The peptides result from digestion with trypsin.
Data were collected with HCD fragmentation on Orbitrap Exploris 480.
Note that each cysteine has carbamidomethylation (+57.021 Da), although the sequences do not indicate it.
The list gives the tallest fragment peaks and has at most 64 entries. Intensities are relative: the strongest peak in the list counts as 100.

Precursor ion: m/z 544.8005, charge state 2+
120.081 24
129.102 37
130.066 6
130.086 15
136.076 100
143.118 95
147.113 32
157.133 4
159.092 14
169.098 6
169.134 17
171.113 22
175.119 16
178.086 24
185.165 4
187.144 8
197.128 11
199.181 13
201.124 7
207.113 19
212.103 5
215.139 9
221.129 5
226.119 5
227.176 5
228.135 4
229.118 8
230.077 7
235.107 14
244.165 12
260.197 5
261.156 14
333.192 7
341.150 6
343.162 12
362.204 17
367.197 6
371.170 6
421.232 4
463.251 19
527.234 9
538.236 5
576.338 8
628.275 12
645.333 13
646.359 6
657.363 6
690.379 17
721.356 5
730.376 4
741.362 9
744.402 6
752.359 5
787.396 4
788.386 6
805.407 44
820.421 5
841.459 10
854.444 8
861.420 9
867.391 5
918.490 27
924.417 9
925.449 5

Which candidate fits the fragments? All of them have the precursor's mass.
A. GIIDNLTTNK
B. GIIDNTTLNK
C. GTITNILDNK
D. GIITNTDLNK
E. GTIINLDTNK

The answer is A. Count the b and y ions that match: 9 for A, 7 for B, 2 for C, 5 for D and 3 for E.

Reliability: 99%
Identified fragments:
ion	m/z
y1-H2O	129.10
y1-NH3	130.09
a2	143.12
y1	147.11
b2	171.11
y2	261.16
IDN internal	343.16
y3	362.20
y4	463.25
y5	576.34
y6	690.38
y7-H2O	787.40
y7-NH3	788.39
y7	805.41
y8	918.49
Likely co-fragmented peptide: YALITCYGK/2 at m/z 544.78, with b2 235.11, y3 367.20, y5 628.28, y6 741.36, y7 854.44